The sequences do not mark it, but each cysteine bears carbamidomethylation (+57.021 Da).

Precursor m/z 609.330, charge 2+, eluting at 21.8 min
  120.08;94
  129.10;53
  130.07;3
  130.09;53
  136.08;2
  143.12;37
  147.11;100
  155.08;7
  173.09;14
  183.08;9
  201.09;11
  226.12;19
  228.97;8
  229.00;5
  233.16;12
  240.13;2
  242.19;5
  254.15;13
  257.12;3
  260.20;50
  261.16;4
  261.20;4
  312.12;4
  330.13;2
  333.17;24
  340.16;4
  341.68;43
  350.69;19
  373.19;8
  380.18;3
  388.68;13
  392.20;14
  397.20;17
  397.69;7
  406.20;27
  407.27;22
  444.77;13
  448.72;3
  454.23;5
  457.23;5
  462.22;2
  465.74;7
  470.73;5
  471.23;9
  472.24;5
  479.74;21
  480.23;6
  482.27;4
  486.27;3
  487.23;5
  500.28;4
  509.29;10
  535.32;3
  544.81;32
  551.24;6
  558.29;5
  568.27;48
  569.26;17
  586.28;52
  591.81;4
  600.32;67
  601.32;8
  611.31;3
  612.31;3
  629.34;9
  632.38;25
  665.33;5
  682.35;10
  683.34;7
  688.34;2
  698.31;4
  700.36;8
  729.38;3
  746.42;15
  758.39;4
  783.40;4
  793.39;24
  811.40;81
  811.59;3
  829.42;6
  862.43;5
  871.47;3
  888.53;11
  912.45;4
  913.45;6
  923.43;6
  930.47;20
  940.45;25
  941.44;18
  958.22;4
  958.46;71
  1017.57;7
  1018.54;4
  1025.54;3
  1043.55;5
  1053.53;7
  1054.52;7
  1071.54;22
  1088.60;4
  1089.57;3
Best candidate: EAEK[Methyl]NPQFIK
ID confidence: 45%
Next best: EAEK[Methyl]NPQFLK, 45%
Interpreted peaks under the best match: 147.11 y1, 120.08 Imm-F, 811.40 b7, 958.46 b8, 600.32 p-H2O 2+, 129.10 y1-H2O, 130.09 y1-NH3, 586.28 b5, 260.20 y2, 568.27 b5-H2O, 544.81 y9 2+, 406.20 b7 2+, 940.45 b8-H2O, 632.38 y5, 793.39 b7-H2O, 333.17 b6-H2O 2+, 1071.54 b9, 407.27 y3, 479.74 b8 2+, 930.47 a8, 226.12 internal-PQ, 941.44 b8-NH3, 397.20 b7-H2O 2+, 746.42 y6, 173.09 a2, 444.77 y7 2+, 233.16 internal-FI-CO, 888.53 y7, 201.09 b2, 509.29 y8 2+, 471.23 b8-NH3 2+, 183.08 b2-H2O, 373.19 internal-PQF, 1053.53 b9-H2O, 683.34 b6, 1017.57 y8, 1054.52 b9-NH3, 1043.55 a9, 454.23 b4-H2O, 472.24 b4, 558.29 a5, 665.33 b6-H2O, 487.23 internal-NPQF, 242.19 y2-H2O, 470.73 b8-H2O 2+, 783.40 a7, 482.27 internal-K[Methyl]NPQ, 261.16 internal-FI, 340.16 internal-NPQ, 312.12 b3-H2O, 500.28 y8-H2O 2+, 1088.60 y9, 535.32 y4, 486.27 internal-PQFI, 330.13 b3

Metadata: Recorded for this sample: organism: Metallosphaera javensis; material: whole cells; treatment: none (host monoculture). The proteins had been digested by trypsin. Acquisition: HCD on Orbitrap Exploris 480.